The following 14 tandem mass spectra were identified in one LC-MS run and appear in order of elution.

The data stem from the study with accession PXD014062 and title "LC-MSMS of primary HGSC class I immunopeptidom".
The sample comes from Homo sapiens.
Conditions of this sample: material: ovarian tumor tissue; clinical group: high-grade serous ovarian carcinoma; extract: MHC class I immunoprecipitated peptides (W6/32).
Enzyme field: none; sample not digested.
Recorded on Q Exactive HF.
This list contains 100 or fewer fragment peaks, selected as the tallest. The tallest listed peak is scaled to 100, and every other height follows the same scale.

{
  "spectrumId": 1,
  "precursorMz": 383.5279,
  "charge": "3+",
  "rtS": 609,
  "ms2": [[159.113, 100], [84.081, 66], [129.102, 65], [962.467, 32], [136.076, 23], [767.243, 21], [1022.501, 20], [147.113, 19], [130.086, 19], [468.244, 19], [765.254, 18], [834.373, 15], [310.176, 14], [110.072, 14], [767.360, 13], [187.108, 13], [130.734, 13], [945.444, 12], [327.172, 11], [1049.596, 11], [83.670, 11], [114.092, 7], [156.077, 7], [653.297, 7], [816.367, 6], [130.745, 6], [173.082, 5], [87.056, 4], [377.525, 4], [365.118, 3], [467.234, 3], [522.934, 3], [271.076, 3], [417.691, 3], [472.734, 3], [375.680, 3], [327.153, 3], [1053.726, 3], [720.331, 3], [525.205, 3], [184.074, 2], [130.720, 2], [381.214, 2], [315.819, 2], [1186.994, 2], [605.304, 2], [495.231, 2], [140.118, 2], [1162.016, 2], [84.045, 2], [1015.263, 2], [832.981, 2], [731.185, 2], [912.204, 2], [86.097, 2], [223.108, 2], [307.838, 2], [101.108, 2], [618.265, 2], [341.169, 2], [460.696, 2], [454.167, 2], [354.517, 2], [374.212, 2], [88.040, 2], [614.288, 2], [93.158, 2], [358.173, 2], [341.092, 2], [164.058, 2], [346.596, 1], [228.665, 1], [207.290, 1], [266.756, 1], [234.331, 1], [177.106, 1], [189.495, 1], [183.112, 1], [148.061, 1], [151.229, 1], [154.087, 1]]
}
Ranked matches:
1. SVKNDHSAYK: 99%
Chemical formula: C49H77N15O17 | Bond coverage: 9 of 9 | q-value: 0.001 | Neutral mass: 1147.562 Da | Stretches of unproven order: none
Assigned peaks:
84.081 → Imm-K-NH3
87.056 → Imm-N
88.040 → Imm-D
101.108 → Imm-K
110.072 → Imm-H
129.102 → y1-H2O
130.086 → y1-NH3
136.076 → Imm-Y
147.113 → y1
159.113 → a2
187.108 → b2
310.176 → y2
341.169 → b6 2+
354.517 → y9 3+
358.173 → int(KND)
375.680 → b7-H2O 2+
377.525 → precursor-H2O 3+
381.214 → y3
417.691 → y7 2+
454.167 → int(NDHS)
468.244 → y4
472.734 → y8-H2O 2+
495.231 → int(KNDH)
605.304 → y5
720.331 → y6
816.367 → y7-H2O
834.373 → y7
945.444 → y8-NH3
962.467 → y8

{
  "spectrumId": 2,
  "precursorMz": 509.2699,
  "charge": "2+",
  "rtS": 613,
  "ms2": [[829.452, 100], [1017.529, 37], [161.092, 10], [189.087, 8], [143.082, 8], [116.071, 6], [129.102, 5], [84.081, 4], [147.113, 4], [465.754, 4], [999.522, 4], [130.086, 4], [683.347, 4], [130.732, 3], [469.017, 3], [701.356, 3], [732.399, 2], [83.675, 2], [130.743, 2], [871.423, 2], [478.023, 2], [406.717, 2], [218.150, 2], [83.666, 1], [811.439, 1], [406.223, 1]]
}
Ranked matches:
1. STPSRPSSAK: 99%
Chemical formula: C41H72N14O16 | Bond coverage: 5 of 9 | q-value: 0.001 | Protein match: Microtubule-associated protein RP/EB family member 2 (MAPRE2, Q15555) | Position in protein: 216-225 | Species: Homo sapiens | Neutral mass: 1016.525 Da | Stretches of unproven order: S4-S8
Assigned peaks:
84.081 → Imm-K-NH3
129.102 → y1-H2O
130.086 → y1-NH3
147.113 → y1
161.092 → a2
189.087 → b2
218.150 → y2
406.223 → y8-H2O 2+
406.717 → y8-NH3 2+
465.754 → y9 2+
732.399 → y7
811.439 → y8-H2O
829.452 → y8
871.423 → b9
1017.529 → precursor

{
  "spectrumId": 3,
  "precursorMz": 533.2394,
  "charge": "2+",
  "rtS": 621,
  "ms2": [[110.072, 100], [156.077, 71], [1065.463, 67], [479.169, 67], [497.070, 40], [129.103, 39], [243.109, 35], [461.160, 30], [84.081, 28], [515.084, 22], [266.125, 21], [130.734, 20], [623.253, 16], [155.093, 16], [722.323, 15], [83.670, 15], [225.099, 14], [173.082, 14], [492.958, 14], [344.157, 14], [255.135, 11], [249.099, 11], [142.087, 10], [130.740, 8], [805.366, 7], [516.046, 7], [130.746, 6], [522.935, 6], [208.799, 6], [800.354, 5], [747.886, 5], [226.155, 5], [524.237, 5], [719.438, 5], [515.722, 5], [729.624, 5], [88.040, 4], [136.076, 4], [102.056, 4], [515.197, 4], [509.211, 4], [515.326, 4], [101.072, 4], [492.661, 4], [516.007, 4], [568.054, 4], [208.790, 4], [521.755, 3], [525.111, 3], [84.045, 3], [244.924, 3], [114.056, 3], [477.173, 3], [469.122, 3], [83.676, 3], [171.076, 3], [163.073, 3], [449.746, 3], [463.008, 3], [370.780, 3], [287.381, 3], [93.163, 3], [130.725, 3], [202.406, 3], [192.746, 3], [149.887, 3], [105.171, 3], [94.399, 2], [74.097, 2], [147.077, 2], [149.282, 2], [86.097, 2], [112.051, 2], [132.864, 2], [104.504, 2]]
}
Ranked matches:
1. HQNENVTSH: 99%
Chemical formula: C42H64N16O17 | Bond coverage: 6 of 8 | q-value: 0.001 | Protein match: NEDD4-binding protein 2 (N4BP2, Q86UW6) | Position in protein: 1578-1586 | Species: Homo sapiens | Neutral mass: 1064.464 Da | Stretches of unproven order: H1-Q2, N3-E4
Assigned peaks:
84.045 → Imm-E-H2O
101.072 → Imm-Q
102.056 → Imm-E
110.072 → Imm-H
156.077 → y1
225.099 → y2-H2O
243.109 → y2
249.099 → b2-NH3
266.125 → b2
344.157 → y3
509.211 → b4
524.237 → precursor-H2O 2+
623.253 → b5
722.323 → b6
800.354 → y7
805.366 → b7-H2O

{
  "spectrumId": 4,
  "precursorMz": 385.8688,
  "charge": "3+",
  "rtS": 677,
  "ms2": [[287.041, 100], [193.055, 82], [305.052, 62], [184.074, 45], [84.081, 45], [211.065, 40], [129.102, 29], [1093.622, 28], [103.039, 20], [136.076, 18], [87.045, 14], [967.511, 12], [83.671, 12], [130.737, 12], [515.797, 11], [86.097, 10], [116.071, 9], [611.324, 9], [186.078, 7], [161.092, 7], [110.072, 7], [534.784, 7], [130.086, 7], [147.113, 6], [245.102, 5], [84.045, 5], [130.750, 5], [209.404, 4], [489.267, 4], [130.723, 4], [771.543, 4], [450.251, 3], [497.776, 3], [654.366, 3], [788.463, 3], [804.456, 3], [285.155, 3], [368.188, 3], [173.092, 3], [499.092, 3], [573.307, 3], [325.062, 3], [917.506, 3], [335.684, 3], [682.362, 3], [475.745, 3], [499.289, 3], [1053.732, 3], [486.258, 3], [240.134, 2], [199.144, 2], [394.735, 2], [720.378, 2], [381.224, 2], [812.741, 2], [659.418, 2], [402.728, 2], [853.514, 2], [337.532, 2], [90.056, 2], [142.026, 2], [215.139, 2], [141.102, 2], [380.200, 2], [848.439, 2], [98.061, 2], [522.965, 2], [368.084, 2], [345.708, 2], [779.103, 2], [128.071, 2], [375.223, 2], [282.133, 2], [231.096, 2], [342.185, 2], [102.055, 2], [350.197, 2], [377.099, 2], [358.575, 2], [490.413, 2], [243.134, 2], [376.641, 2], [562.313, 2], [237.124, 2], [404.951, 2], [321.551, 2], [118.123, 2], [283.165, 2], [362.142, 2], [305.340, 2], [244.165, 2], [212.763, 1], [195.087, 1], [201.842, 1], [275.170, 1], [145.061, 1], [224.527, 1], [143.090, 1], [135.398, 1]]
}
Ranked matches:
1. STYNKMRQK: 90%
Chemical formula: C48H82N16O15S | Bond coverage: 7 of 8 | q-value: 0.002 | Protein match: TOG array regulator of axonemal microtubules protein 1 (TOGARAM1, Q9Y4F4) | Position in protein: 1176-1184 | Species: Homo sapiens | Neutral mass: 1154.585 Da | Stretches of unproven order: M6-R7
Assigned peaks:
84.045 → Imm-Q-NH3
84.081 → Imm-K-NH3
129.102 → y1-H2O
130.086 → y1-NH3
136.076 → Imm-Y
147.113 → y1
161.092 → a2
275.170 → y2
345.708 → y5 2+
402.728 → y6 2+
475.745 → y7-NH3 2+
534.784 → y8 2+
562.313 → y4
804.456 → y6
967.511 → y7

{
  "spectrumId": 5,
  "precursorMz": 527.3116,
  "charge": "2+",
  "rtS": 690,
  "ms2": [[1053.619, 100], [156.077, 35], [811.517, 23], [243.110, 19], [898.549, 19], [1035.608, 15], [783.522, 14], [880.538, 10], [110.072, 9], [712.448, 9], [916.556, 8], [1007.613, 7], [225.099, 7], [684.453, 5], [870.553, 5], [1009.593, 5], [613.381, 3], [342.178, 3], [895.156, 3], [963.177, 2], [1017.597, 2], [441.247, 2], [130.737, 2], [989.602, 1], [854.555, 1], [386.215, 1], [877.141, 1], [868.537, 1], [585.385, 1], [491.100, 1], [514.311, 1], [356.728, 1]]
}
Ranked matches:
1. TQRKVVVSH: 99%
Chemical formula: C45H80N16O13 | Bond coverage: 6 of 8 | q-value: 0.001 | Protein match: Eukaryotic translation initiation factor 3 subunit M (EIF3M, Q7L2H7) | Position in protein: 328-336 | Species: Homo sapiens | Neutral mass: 1052.609 Da | Stretches of unproven order: T1-R3
Assigned peaks:
110.072 → Imm-H
156.077 → y1
225.099 → y2-H2O
243.110 → y2
342.178 → y3
356.728 → b6 2+
386.215 → b3
441.247 → y4
514.311 → b4
585.385 → a5
613.381 → b5
684.453 → a6
712.448 → b6
783.522 → a7
811.517 → b7
870.553 → a8
880.538 → b8-H2O
898.549 → b8
1053.619 → precursor

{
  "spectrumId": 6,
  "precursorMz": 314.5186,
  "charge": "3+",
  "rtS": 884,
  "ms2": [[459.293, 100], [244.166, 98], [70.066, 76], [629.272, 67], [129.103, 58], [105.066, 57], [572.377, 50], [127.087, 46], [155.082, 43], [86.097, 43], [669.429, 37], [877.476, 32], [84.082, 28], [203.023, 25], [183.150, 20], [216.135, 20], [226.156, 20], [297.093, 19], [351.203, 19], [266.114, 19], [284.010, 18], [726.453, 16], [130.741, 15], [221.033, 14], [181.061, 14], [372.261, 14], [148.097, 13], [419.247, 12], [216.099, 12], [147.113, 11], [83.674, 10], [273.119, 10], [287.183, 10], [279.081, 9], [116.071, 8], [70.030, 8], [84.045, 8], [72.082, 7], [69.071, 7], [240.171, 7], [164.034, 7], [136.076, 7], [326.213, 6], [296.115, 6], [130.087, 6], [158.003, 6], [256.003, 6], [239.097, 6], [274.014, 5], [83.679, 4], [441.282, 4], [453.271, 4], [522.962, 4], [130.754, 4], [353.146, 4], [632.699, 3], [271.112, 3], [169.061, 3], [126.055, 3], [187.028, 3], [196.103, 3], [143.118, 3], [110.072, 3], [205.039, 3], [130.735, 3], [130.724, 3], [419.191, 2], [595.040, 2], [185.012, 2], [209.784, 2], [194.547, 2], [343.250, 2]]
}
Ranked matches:
1. SQGPISKPK: 99%
Chemical formula: C41H72N12O13 | Bond coverage: 7 of 8 | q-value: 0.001 | Protein match: Bromodomain-containing protein 2 (BRD2, P25440) | Position in protein: 538-546 | Species: Homo sapiens | Neutral mass: 940.534 Da | Stretches of unproven order: S1-Q2
Assigned peaks:
70.066 → Imm-P
84.045 → Imm-Q-NH3
84.082 → Imm-K-NH3
86.097 → Imm-L/I
127.087 → int(GP-CO)
129.103 → y1-H2O
130.087 → y1-NH3
147.113 → y1
155.082 → int(GP)
216.099 → b2
216.135 → int(SK)
226.156 → y2-H2O
244.166 → y2
273.119 → b3
326.213 → y6-H2O 2+
353.146 → b4-NH3
372.261 → y3
419.247 → y8-NH3 2+
441.282 → y4-H2O
459.293 → y4
572.377 → y5
669.429 → y6
726.453 → y7

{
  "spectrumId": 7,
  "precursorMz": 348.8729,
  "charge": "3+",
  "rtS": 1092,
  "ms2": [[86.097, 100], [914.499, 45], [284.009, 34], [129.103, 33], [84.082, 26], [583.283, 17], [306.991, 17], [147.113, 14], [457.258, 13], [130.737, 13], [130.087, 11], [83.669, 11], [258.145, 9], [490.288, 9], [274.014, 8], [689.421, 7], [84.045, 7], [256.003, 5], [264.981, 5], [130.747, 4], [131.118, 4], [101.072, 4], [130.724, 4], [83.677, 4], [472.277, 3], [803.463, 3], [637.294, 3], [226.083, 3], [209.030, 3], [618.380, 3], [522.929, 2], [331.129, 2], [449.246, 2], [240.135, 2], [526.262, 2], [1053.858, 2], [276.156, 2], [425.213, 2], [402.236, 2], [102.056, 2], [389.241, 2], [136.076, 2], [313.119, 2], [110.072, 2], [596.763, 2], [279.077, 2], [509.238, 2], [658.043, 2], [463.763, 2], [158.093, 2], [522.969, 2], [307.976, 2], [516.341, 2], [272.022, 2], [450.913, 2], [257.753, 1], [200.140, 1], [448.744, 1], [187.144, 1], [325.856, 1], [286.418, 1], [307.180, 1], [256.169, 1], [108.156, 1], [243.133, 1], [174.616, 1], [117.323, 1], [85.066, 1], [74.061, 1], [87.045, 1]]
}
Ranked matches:
1. IQNAKTLEK: 99%
Chemical formula: C45H81N13O15 | Bond coverage: 7 of 8 | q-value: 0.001 | Protein match: Probable E3 ubiquitin-protein ligase DTX3 (DTX3, Q8N9I9) | Position in protein: 171-179 | Species: Homo sapiens | Neutral mass: 1043.597 Da | Stretches of unproven order: I1-Q2
Assigned peaks:
74.061 → y1 2+
84.045 → Imm-E-H2O
84.082 → Imm-K-NH3
86.097 → Imm-L/I
101.072 → Imm-Q
102.056 → Imm-E
129.103 → y1-H2O
130.087 → y1-NH3
147.113 → y1
200.140 → int(AK)
243.133 → int(LE)
258.145 → y2-H2O
276.156 → y2
389.241 → y3
402.236 → y7 2+
457.258 → y8-H2O 2+
472.277 → y4-H2O
490.288 → y4
618.380 → y5
689.421 → y6
803.463 → y7
914.499 → y8-NH3

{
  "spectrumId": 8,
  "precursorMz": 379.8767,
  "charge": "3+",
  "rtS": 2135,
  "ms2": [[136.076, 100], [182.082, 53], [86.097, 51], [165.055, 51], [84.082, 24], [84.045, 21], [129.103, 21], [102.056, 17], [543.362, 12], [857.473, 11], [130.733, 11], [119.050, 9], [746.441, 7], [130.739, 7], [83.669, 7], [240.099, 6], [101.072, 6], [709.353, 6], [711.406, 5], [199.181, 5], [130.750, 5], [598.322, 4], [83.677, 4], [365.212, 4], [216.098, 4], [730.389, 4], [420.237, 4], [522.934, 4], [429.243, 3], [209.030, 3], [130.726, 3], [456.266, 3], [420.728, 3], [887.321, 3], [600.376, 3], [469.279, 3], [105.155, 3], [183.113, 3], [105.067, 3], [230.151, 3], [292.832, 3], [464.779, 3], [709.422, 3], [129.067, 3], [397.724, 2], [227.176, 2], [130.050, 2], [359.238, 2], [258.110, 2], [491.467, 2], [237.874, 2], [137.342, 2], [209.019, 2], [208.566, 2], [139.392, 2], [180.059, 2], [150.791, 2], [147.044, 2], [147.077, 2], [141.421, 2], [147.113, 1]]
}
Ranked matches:
1. KTKEIEQVY: 99%
Chemical formula: C51H84N12O17 | Bond coverage: 5 of 8 | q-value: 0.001 | Protein match: Periphilin-1 (PPHLN1, Q8NEY8) | Position in protein: 297-305 | Species: Homo sapiens | Neutral mass: 1136.608 Da | Stretches of unproven order: K1-T2, K3-I5
Assigned peaks:
84.045 → Imm-E-H2O
84.082 → Imm-K-NH3
86.097 → Imm-L/I
101.072 → Imm-Q
102.056 → Imm-E
136.076 → Imm-Y
182.082 → y1
230.151 → b2
240.099 → int(EQ-H2O)
258.110 → int(EQ)
365.212 → b6 2+
420.237 → b7-H2O 2+
420.728 → b7-NH3 2+
429.243 → b7 2+
469.279 → b4-H2O
600.376 → b5
711.406 → b6-H2O
857.473 → b7

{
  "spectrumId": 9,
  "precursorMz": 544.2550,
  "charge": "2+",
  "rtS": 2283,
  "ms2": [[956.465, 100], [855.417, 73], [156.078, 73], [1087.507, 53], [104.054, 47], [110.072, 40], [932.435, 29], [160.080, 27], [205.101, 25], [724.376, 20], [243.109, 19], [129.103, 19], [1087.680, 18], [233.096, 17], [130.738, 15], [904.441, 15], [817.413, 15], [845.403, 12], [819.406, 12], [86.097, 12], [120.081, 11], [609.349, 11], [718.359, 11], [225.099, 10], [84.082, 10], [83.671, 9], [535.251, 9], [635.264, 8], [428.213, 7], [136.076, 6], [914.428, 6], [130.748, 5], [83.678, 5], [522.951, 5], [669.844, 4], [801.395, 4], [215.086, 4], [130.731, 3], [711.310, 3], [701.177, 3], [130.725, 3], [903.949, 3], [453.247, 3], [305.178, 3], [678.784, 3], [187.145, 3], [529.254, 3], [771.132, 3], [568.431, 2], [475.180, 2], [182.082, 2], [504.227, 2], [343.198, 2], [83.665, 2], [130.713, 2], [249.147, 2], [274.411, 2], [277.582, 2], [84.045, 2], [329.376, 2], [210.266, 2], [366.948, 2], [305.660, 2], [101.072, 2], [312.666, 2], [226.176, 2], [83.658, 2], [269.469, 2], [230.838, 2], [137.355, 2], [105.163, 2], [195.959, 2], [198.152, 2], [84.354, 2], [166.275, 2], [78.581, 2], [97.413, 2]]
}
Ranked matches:
1. MTMDRPLSH: 99%
Chemical formula: C44H74N14O14S2 | Bond coverage: 7 of 8 | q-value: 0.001 | Protein match: Insulin receptor substrate 2 (IRS2, Q9Y4H2) | Position in protein: 543-551 | Species: Homo sapiens | Neutral mass: 1086.495 Da | Stretches of unproven order: P6-L7
Assigned peaks:
86.097 → Imm-L/I
104.054 → Imm-M
110.072 → Imm-H
156.078 → y1
205.101 → a2
215.086 → b2-H2O
225.099 → y2-H2O
233.096 → b2
243.109 → y2
305.178 → y5 2+
428.213 → y7 2+
453.247 → y4
504.227 → int(TMDR)
535.251 → precursor-H2O 2+
609.349 → y5
635.264 → b5
724.376 → y6
817.413 → a7
845.403 → b7
855.417 → y7
904.441 → a8
914.428 → b8-H2O
932.435 → b8
956.465 → y8
1087.507 → precursor

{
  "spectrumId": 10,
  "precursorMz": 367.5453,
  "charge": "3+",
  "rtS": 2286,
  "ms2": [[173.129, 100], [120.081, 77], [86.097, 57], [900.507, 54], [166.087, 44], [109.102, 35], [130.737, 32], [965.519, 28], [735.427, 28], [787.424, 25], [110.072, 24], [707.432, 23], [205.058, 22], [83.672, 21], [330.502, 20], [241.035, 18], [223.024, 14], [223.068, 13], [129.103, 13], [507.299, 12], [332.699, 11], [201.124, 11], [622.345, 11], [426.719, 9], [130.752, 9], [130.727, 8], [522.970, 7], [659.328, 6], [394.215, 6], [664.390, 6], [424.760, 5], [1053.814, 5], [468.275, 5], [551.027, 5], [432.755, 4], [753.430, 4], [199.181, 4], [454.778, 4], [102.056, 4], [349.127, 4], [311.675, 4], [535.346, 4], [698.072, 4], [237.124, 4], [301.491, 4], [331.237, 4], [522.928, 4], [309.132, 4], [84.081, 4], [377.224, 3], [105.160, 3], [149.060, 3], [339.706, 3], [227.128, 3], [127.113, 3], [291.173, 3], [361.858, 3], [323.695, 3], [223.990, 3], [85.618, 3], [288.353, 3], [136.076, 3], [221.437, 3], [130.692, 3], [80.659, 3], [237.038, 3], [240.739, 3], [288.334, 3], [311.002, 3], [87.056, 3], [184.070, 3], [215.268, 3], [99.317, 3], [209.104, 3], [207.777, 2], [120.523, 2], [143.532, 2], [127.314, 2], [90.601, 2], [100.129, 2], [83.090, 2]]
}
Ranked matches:
1. SLIKRHEAF: 99%
Chemical formula: C50H81N15O13 | Bond coverage: 6 of 8 | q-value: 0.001 | Protein match: Spectrin beta chain, non-erythrocytic 2 (SPTBN2, O15020) | Position in protein: 2050-2058 | Species: Homo sapiens | Neutral mass: 1099.614 Da | Stretches of unproven order: R5-E7
Assigned peaks:
84.081 → Imm-K-NH3
86.097 → Imm-L/I
102.056 → Imm-E
110.072 → Imm-H
120.081 → Imm-F
166.087 → y1
173.129 → a2
201.124 → b2
237.124 → y2
394.215 → y6 2+
432.755 → b7 2+
468.275 → b8 2+
507.299 → y8 2+
535.346 → int(IKRH)
659.328 → y5
787.424 → y6
900.507 → y7

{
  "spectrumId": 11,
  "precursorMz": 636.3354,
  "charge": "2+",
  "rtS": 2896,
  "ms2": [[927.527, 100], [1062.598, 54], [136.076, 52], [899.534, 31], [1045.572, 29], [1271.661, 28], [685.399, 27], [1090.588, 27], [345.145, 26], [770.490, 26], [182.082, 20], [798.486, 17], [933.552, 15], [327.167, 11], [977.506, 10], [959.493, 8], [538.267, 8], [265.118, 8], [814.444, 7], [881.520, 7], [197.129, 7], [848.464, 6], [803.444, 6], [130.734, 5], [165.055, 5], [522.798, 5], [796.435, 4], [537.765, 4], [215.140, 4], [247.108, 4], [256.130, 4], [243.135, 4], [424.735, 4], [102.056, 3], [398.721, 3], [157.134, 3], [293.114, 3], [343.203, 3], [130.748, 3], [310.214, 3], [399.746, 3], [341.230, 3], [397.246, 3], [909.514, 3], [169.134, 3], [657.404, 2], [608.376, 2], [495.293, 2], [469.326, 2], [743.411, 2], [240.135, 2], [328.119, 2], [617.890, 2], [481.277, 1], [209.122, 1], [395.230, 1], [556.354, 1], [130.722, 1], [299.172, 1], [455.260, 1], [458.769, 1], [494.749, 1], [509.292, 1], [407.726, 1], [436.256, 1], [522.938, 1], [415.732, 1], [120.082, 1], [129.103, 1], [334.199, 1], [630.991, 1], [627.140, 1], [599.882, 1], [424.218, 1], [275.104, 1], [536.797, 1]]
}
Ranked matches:
1. ALRKSEIEYY: 99%
Chemical formula: C58H90N14O18 | Bond coverage: 7 of 9 | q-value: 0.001 | Protein match: Large ribosomal subunit protein eL30 (RPL30, P62888) | Position in protein: 54-63 | Species: Homo sapiens | Neutral mass: 1270.656 Da | Stretches of unproven order: A1-R3
Assigned peaks:
102.056 → Imm-E
136.076 → Imm-Y
157.134 → a2
182.082 → y1
215.140 → int(EI-CO)
243.135 → int(EI)
265.118 → int(EY-CO)
275.104 → int(EY-H2O)
293.114 → int(EY)
334.199 → b6-H2O 2+
341.230 → b3
343.203 → b6 2+
345.145 → y2
399.746 → b7 2+
455.260 → b8-H2O 2+
469.326 → b4
536.797 → b9-H2O 2+
556.354 → b5
657.404 → a6
685.399 → b6
770.490 → a7
798.486 → b7
899.534 → a8
909.514 → b8-H2O
927.527 → b8
1062.598 → a9
1090.588 → b9
1271.661 → precursor

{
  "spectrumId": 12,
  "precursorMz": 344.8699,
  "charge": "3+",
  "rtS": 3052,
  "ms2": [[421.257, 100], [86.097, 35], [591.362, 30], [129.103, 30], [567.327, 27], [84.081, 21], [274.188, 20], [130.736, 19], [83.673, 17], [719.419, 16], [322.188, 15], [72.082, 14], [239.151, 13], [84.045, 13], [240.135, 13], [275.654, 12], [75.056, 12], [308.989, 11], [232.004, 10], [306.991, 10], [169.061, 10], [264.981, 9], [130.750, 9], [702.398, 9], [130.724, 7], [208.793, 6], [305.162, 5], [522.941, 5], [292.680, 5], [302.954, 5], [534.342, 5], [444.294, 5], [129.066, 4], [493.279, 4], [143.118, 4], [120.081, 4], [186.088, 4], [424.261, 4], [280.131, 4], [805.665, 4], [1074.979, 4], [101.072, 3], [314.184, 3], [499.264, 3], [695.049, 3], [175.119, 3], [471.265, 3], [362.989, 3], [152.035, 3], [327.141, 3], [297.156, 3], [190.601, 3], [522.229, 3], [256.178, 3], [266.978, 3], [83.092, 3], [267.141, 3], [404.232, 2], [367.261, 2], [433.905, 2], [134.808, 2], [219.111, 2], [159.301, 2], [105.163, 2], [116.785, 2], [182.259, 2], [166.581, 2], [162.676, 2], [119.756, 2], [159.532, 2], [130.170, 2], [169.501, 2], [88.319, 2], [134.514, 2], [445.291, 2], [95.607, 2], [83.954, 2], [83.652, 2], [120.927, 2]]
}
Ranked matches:
1. GQKQGIVRF: 99%
Chemical formula: C46H77N15O12 | Bond coverage: 6 of 8 | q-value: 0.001 | Protein match: CAP-Gly domain-containing linker protein 3 (CLIP3, Q96DZ5) | Position in protein: 426-434 | Species: Homo sapiens | Neutral mass: 1031.588 Da | Stretches of unproven order: G1-Q2, R8-F9
Assigned peaks:
72.082 → Imm-V
84.045 → Imm-Q-NH3
84.081 → Imm-K-NH3
86.097 → Imm-L/I
101.072 → Imm-Q
120.081 → Imm-F
169.061 → b2-NH3
186.088 → b2
256.178 → int(VR)
297.156 → b3-NH3
305.162 → y2-NH3
314.184 → b3
322.188 → y2
404.232 → y3-NH3
421.257 → y3
424.261 → y7 2+
471.265 → a5
499.264 → b5
534.342 → y4
591.362 → y5
702.398 → y6-NH3
719.419 → y6

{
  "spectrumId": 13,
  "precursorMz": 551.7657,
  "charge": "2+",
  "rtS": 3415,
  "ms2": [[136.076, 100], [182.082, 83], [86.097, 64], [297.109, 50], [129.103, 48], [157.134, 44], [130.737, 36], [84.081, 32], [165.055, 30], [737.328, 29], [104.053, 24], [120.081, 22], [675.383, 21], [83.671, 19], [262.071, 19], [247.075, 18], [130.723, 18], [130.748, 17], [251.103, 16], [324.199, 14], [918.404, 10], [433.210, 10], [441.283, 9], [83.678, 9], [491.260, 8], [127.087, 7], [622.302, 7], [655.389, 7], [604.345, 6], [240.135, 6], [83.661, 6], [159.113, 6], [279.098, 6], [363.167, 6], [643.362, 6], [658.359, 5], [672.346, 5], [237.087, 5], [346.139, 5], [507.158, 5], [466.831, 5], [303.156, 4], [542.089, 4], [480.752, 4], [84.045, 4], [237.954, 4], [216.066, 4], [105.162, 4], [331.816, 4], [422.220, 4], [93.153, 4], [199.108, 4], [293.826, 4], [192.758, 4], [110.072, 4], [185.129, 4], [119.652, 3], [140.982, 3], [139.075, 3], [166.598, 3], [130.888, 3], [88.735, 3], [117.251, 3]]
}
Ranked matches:
1. ALKQYAMDY: 99%
Chemical formula: C50H75N11O15S | Bond coverage: 6 of 8 | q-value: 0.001 | Protein match: Interferon-induced protein with tetratricopeptide repeats 3 (IFIT3, O14879) | Position in protein: 309-317 | Species: Homo sapiens | Neutral mass: 1101.517 Da | Stretches of unproven order: A1-L2, K3-Q4
Assigned peaks:
84.045 → Imm-Q-NH3
84.081 → Imm-K-NH3
86.097 → Imm-L/I
104.053 → Imm-M
136.076 → Imm-Y
157.134 → a2
182.082 → y1
185.129 → b2
247.075 → int(MD)
279.098 → y2-H2O
297.109 → y2
363.167 → int(QYA)
441.283 → b4
491.260 → int(KQYA)
604.345 → b5
658.359 → b6-NH3
675.383 → b6
918.404 → y7

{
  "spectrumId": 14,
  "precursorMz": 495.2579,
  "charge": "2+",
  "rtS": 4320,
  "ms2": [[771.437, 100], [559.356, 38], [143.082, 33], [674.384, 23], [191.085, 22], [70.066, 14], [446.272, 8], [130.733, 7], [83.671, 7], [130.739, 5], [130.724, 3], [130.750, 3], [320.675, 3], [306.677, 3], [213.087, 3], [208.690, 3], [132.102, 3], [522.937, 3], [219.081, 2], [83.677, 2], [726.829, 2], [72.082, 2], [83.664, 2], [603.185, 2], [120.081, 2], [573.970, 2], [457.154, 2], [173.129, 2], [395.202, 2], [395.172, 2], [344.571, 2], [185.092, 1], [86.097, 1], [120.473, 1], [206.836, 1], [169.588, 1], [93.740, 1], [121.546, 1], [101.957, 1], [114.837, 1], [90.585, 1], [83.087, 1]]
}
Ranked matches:
1. SMPDIRSAL: 99%
Chemical formula: C41H72N12O14S | Bond coverage: 5 of 8 | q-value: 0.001 | Protein match: Olfactomedin-like protein 2B (OLFML2B, Q68BL8) | Position in protein: 221-229 | Species: Homo sapiens | Neutral mass: 988.501 Da | Stretches of unproven order: S1-M2, R6-A8
Assigned peaks:
70.066 → Imm-P
86.097 → Imm-L/I
132.102 → y1
185.092 → int(PD-CO)
191.085 → a2
213.087 → int(PD)
219.081 → b2
446.272 → y4
559.356 → y5
674.384 → y6
771.437 → y7